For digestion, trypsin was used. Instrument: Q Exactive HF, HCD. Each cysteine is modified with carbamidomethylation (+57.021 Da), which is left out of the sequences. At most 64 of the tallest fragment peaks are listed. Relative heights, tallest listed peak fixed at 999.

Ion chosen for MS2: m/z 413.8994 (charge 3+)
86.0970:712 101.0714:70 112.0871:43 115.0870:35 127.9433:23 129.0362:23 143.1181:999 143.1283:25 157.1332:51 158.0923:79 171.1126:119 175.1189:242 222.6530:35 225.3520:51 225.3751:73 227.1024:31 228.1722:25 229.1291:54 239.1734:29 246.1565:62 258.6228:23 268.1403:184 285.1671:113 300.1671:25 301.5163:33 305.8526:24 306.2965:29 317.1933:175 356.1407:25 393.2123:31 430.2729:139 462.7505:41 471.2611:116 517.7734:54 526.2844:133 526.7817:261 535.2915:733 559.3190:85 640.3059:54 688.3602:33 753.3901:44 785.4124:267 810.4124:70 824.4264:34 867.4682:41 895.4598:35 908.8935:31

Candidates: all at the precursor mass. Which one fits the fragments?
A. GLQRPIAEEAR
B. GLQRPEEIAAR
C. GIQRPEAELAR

B

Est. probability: 0.99
Interpreted peaks: 86.0970 -> L/I immonium | 101.0714 -> Q immonium | 112.0871 -> R-NH3 immonium | 143.1181 -> a2 | 158.0923 -> y1-NH3 | 171.1126 -> b2 | 175.1189 -> y1 | 227.1024 -> internal PE | 229.1291 -> y2-NH3 | 246.1565 -> y2 | 285.1671 -> internal QR | 300.1671 -> y3-NH3 | 317.1933 -> y3 | 393.2123 -> y7++ | 430.2729 -> y4 | 462.7505 -> y8-NH3++ | 471.2611 -> y8++ | 526.2844 -> y9-H2O++ | 526.7817 -> y9-NH3++ | 535.2915 -> y9++ | 559.3190 -> y5 | 688.3602 -> y6 | 785.4124 -> y7 | 810.4124 -> b7